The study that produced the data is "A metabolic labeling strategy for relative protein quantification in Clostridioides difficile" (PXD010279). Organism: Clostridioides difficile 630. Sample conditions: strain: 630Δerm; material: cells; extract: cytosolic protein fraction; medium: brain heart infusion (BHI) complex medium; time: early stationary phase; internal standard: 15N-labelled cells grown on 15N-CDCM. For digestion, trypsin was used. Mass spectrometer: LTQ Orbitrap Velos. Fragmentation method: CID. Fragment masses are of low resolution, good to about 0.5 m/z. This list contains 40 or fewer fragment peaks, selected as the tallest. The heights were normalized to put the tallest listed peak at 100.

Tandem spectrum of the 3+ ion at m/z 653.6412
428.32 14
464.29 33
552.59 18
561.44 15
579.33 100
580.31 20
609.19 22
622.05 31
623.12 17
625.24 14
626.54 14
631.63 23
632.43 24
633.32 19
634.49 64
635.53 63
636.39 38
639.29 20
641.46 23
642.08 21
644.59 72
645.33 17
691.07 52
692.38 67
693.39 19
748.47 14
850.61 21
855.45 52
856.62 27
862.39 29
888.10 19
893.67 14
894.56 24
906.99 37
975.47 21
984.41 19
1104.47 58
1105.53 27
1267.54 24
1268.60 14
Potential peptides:
- AIEQGM[+15.9949]SEIEYLDGM[+15.9949]IK: 90%
PTMs: oxidation on M6 and oxidation on M15; Chemical formula: C83H135N19O31S2; Mass error: +0.2 ppm; Intensity explained: 60%; Cleavages seen: 9 of 16; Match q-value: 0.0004; Organism: Clostridioides difficile; Observed mass: 1957.902 Da
Marked peaks:
y7++: 428.32
y4: 464.29
y5: 579.33
y5 iso1: 580.31
b11++: 634.49
b12++: 691.07
y6: 692.38
y6 iso1: 693.39
b13++: 748.47
b15++: 850.61
y7: 855.45
y7 iso1: 856.62
b8: 862.39
y15++: 888.10
b16++: 906.99
b9: 975.47
y8: 984.41
b10: 1104.47
b10 iso1: 1105.53
b11: 1267.54
b11 iso1: 1268.60